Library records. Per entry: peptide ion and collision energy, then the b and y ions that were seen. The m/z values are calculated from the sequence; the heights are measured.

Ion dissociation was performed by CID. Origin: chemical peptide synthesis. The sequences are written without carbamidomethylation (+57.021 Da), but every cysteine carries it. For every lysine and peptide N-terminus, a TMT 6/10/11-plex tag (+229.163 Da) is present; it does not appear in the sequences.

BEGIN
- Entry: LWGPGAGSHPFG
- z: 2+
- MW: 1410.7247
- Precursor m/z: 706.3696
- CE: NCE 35
m/e	I(rel)	ion
223.11	6.0	y(2)
301.14	5.0	y(6)(2+)
320.16	49.0	y(3)
343.25	19.0	b(1)
365.17	12.0	y(8)(2+)
413.70	3.0	y(9)(2+)
442.21	2.0	y(10)(2+)
457.22	4.0	y(4)
529.33	19.0	b(2)
535.25	6.0	y(11)(2+)
544.25	7.0	y(5)
546.79	70.0	b(9)(2+)
586.36	21.0	b(3)
595.32	20.0	b(10)(2+)
601.27	16.0	y(6)
668.85	76.0	b(11)(2+)
672.31	35.0	y(7)
683.41	23.0	b(4)
729.33	11.0	y(8)
740.43	13.0	b(5)
811.47	29.0	b(6)
826.38	16.0	y(9)
868.49	26.0	b(7)
883.41	17.0	y(10)
955.52	52.0	b(8)
1069.48	14.0	y(11)
1092.58	100.0	b(9)
END

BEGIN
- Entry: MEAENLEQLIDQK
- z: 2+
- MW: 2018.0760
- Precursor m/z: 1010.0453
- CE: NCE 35
m/e	I(rel)	ion
361.21	5.3	b(1)
376.28	47.4	y(1)
487.30	15.8	y(6)(2+)
490.25	29.0	b(2)
504.33	71.0	y(2)
561.29	10.5	b(3)
619.36	100.0	y(3)
690.33	23.7	b(4)
732.45	18.4	y(4)
804.38	23.7	b(5)
845.53	23.7	y(5)
917.46	26.3	b(6)
973.59	21.1	y(6)
1046.50	29.0	b(7)
1102.63	21.1	y(7)
1174.56	31.6	b(8)
1215.71	13.2	y(8)
1287.65	34.2	b(9)
1329.76	23.7	y(9)
1400.73	73.7	b(10)
1458.80	13.2	y(10)
1515.76	81.6	b(11)
1529.84	21.1	y(11)
1643.81	18.4	b(12)
1658.88	7.9	y(12)
END

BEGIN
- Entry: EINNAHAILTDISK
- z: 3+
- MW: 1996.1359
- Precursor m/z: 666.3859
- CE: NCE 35
m/e	I(rel)	ion
376.28	16.0	y(1)
454.74	34.0	b(6)(2+)
463.31	53.0	y(2)
490.26	100.0	b(7)(2+)
546.80	93.0	b(8)(2+)
576.39	26.0	y(3)
586.34	1.0	b(3)
603.35	73.0	b(9)(2+)
613.87	5.0	y(9)(2+)
653.87	15.0	b(10)(2+)
691.42	29.0	y(4)
700.38	4.0	b(4)
711.38	88.0	b(11)(2+)
767.92	43.0	b(12)(2+)
771.42	22.0	b(5)
792.47	51.0	y(5)
811.44	21.0	b(13)(2+)
905.55	34.0	y(6)
908.48	5.0	b(6)
979.52	2.0	b(7)
1018.63	16.0	y(7)
1089.67	7.0	y(8)
1092.60	1.0	b(8)
END

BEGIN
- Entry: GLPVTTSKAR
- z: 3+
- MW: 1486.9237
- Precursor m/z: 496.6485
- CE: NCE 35
m/e	I(rel)	ion
175.12	19.4	y(1)
287.19	16.1	b(1)
302.21	6.5	y(3)(2+)
345.73	22.6	y(4)(2+)
396.25	19.4	y(5)(2+)
400.28	74.2	b(2)
446.77	22.6	y(6)(2+)
544.83	100.0	y(8)(2+)
596.40	51.6	b(4)
601.38	32.3	y(9)(2+)
603.41	96.8	y(3)
621.89	61.3	b(8)(2+)
657.41	93.6	b(9)(2+)
690.45	6.5	y(4)
697.44	16.1	b(5)
791.49	9.7	y(5)
798.49	3.2	b(6)
892.54	9.7	y(6)
END

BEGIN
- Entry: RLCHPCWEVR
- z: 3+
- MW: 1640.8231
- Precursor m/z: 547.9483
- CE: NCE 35
m/e	I(rel)	ion
175.12	6.0	y(1)
274.19	33.0	y(2)
295.16	1.0	y(4)(2+)
330.20	2.0	b(3)(2+)
375.17	1.0	y(5)(2+)
386.27	3.0	b(1)
398.73	6.0	b(4)(2+)
403.23	2.0	y(3)
423.70	20.0	y(6)(2+)
447.25	4.0	b(5)(2+)
492.23	2.0	y(7)(2+)
499.36	3.0	b(2)
527.27	14.0	b(6)(2+)
589.31	9.0	y(4)
620.31	12.0	b(7)(2+)
659.39	4.0	b(3)
684.83	100.0	b(8)(2+)
734.36	14.0	b(9)(2+)
749.34	7.0	y(5)
796.44	15.0	b(4)
846.39	13.0	y(6)
983.45	1.0	y(7)
END

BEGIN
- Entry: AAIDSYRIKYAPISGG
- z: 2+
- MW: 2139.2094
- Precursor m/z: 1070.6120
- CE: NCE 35
m/e	I(rel)	ion
301.21	1.7	b(1)
372.24	10.3	b(2)
430.23	6.9	y(5)
485.33	8.6	b(3)
501.27	3.4	y(6)
600.36	48.3	b(4)
645.89	1.7	y(10)(2+)
687.39	5.2	b(5)
727.42	3.4	y(11)(2+)
738.95	29.3	b(9)(2+)
770.94	94.8	y(12)(2+)
820.48	53.5	b(10)(2+)
828.45	10.3	y(13)(2+)
850.45	5.2	b(6)
856.00	100.0	b(11)(2+)
884.99	6.9	y(14)(2+)
904.53	41.4	b(12)(2+)
920.51	10.3	y(15)(2+)
961.07	62.1	b(13)(2+)
1004.59	39.6	b(14)(2+)
1006.55	51.7	b(7)
1021.59	17.2	y(8)
1033.10	27.6	b(15)(2+)
1119.64	5.2	b(8)
1134.67	6.9	y(9)
1290.77	3.4	y(10)
1453.84	5.2	y(11)
1476.89	6.9	b(9)
1540.87	44.8	y(12)
1639.96	5.2	b(10)
1655.90	10.3	y(13)
1710.99	17.2	b(11)
1768.98	5.2	y(14)
1840.02	5.2	y(15)
END